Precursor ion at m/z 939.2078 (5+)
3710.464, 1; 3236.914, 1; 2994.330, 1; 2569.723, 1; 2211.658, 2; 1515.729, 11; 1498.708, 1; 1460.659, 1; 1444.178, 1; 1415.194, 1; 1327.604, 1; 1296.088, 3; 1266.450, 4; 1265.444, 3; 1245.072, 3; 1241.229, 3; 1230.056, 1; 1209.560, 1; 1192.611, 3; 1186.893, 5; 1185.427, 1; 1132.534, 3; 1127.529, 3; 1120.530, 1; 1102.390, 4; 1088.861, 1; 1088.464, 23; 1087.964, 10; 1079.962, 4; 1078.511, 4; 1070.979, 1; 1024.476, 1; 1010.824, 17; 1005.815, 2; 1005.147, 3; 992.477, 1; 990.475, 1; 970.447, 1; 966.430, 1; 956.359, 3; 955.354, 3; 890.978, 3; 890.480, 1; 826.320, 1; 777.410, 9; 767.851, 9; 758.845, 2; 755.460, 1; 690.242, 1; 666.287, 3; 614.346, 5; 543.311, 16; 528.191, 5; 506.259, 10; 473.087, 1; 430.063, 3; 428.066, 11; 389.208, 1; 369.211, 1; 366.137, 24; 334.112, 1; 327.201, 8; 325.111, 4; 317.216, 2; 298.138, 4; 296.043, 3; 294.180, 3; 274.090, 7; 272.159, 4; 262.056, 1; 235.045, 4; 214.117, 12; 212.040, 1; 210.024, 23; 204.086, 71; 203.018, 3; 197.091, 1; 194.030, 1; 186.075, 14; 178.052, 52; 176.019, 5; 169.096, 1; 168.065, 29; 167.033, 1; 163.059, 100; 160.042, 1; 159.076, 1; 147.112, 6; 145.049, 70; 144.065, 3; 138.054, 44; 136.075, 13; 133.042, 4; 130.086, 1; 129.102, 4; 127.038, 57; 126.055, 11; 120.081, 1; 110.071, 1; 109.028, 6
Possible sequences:
1. VNLLAANTHN(+1864.63)TSMHMTGSGIYAPEAVK, probability 0.90
Mods: an N-glycan of composition HexNAc2Hex9 on N10
Explained intensity: 38%
Bonds covered: 8 of 26
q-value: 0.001
Protein match: CN hydrolase domain-containing protein (A0A9L0RVT4)
Residues whose order the peaks leave open: V1-N2, L4-M15, T16-I20, P23-E24, A25-V26
Fragment matches:
147.112	y1+ +K
317.216	y3+ +AV
543.311	y5+ +PE
272.159	y5++
614.346	y6+ +A
777.410	y7+ +Y
389.208	y7++
1192.611	y12+
214.117	b2+ +VN
327.201	b3+ +L
129.102	y1-H2O+
130.086	y1-NH3+
197.091	b2-NH3+
138.054	HexNAc fragment
144.065	HexNAc fragment
168.065	HexNAc-2H2O
186.075	HexNAc-H2O
204.086	HexNAc
366.137	HexHexNAc
528.191	Hex2HexNAc
1010.824	Y1+++
1078.511	Y2+++
1132.534	Y3+++
1515.729	Y1++
298.138	internal APE
110.071	immonium H
136.075	immonium Y

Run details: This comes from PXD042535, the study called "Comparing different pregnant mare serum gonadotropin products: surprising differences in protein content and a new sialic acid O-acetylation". The sample was obtained from Equus caballus. The study compares the protein composition and the site-specific N-glycosylation of four commercial pregnant mare serum gonadotropin (equine chorionic gonadotropin) products by proteomics. Each product is one run, analysed for protein identification and glycopeptides. Recorded for this sample: material: pregnant mare serum gonadotropin product; product: company B. Digestion: trypsin. Run on Q Exactive.